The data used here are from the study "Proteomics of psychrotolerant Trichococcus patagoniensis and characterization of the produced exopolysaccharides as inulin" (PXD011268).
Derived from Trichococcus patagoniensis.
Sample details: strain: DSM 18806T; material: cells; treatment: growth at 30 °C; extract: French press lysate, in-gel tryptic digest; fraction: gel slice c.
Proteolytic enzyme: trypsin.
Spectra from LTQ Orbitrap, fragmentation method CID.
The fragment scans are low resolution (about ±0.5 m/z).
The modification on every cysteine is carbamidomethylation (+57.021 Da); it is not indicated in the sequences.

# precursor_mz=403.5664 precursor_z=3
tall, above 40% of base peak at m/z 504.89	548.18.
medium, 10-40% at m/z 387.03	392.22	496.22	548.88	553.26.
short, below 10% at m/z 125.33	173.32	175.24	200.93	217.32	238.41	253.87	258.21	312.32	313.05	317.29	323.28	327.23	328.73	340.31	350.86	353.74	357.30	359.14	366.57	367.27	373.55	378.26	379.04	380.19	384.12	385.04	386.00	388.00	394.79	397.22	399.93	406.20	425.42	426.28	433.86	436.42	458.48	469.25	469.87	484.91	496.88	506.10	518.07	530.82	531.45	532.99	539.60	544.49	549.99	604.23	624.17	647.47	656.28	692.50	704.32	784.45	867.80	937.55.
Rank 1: ISAANKQAIHR
Reliability: 99%
Modified residues: none
Calculated monoisotopic mass: 1207.6786 Da
Share of listed intensity explained: 54%
Order not shown by the fragments: N5-Q7
Marked peaks: 175.24 = y(1) | 200.93 = b(2) | 312.32 = y(2) | 357.30 = b(7)^2 | 433.86 = y(7)^2 | 469.25 = y(8)^2 | 496.22 = y(4) | 504.89 = y(9)^2 | 548.18 = y(10)^2 | 784.45 = b(8) | 937.55 = y(8)